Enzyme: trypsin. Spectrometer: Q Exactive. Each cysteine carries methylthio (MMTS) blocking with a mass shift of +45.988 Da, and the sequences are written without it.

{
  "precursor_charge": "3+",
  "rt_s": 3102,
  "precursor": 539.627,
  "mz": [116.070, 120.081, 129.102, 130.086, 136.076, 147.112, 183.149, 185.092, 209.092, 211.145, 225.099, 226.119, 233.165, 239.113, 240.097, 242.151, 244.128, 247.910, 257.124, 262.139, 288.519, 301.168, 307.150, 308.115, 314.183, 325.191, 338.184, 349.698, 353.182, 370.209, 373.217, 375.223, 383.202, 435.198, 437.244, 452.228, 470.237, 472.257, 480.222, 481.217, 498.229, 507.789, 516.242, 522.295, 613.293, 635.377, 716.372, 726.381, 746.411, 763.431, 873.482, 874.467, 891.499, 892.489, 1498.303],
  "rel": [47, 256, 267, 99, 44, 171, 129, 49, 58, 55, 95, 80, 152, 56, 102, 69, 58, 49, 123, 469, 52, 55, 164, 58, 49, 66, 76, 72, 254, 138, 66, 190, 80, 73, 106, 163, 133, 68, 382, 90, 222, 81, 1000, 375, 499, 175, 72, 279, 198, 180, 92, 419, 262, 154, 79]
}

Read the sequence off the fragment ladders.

Taking the precursor at m/z 539.627 with its charge of 3+, we get a neutral mass of 1615.859 Da.

The y series is read from the C-terminus and starts from water plus a proton (19.018):
y1 147.112: +128.094 = K
y2 262.139: +115.027 = D
y3 375.223: +113.084 = L/I
y4 522.295: +147.072 = F
y5 635.377: +113.082 = L/I
y6 763.431: +128.054 = Q
y7 891.499: +128.068 = Q
Final y -> MH+: 725.37 = a gap that this step does not resolve

The b series goes from the N-terminus, and its starting value is a proton (1.007):
b? 314.183: +313.176 = a gap that this step does not resolve
b? 516.242: +202.059 = tentatively A + M, or D + S, order unknown
b? 613.293: +97.051 = P
b? 726.381: +113.088 = L/I

Result: [gap 313.176][gap 202.059]PLQQLFLDK, incomplete where a mass is shown. L is written for L/I.

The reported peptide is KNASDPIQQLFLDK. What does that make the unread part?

KNA accounts for the 313.176 gap (calc. 313.175).
SD accounts for the 202.059 gap (calc. 202.059).
Whole peptide: calculated 1615.857 Da, measured 1615.859.

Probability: 99%
Marked peaks:
* 120.081 = imm F
* 129.102 = y1-H2O
* 130.086 = y1-NH3
* 147.112 = y1
* 183.149 = int PI-CO
* 211.145 = int PI
* 226.119 = b2-NH3
* 242.151 = int IQ
* 244.128 = y2-H2O
* 257.124 = int QQ
* 262.139 = y2
* 307.150 = b6²⁺
* 314.183 = b3
* 370.209 = int IQQ
* 373.217 = y6-H2O²⁺
* 375.223 = y3
* 383.202 = b4-H2O
* 437.244 = y7-H2O²⁺
* 498.229 = b5-H2O
* 516.242 = b5
* 522.295 = y4
* 613.293 = b6
* 635.377 = y5
* 726.381 = b7
* 746.411 = y6-NH3
* 763.431 = y6
* 873.482 = y7-H2O
* 874.467 = y7-NH3
* 891.499 = y7